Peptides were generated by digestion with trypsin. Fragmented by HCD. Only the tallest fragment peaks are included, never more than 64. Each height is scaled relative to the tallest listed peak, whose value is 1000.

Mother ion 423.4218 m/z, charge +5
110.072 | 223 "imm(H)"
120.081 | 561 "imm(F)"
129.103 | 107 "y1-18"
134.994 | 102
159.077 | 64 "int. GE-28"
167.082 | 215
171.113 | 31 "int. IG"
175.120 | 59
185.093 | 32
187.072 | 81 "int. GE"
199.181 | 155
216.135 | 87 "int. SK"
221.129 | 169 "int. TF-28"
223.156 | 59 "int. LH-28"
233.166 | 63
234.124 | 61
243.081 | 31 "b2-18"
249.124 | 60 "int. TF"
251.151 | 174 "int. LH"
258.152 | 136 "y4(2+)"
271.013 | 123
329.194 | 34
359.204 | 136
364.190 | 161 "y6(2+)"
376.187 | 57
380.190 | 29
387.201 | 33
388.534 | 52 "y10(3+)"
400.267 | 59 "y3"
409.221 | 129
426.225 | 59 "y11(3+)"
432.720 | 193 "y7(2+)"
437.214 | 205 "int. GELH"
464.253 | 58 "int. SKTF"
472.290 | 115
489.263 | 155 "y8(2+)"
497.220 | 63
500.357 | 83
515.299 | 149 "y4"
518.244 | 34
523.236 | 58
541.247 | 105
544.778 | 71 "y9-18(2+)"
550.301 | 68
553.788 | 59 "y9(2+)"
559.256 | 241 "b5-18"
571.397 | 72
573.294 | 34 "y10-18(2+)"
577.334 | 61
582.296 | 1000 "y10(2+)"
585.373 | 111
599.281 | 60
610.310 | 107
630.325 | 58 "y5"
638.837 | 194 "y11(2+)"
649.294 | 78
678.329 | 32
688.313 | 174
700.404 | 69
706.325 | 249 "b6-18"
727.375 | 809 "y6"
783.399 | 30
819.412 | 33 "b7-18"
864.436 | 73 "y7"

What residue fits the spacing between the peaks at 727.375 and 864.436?
Peak-to-peak difference 137.061; matches histidine (H), residue mass 137.059.

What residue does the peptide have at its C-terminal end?
Lysine, written K.

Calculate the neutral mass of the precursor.
First m/z − 1.00728, then × 5: 2112.073 Da.

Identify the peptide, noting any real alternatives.
EMSKTFIIGELHPDDRPK - 99%

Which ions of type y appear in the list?
y3, y4, y5, y6, y7, y8, y9, y10 and y11.

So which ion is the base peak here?
The peak at m/z 582.296 is the ion y10(2+), which here means the last 10 residues (GELHPDDRPK), charge 2+.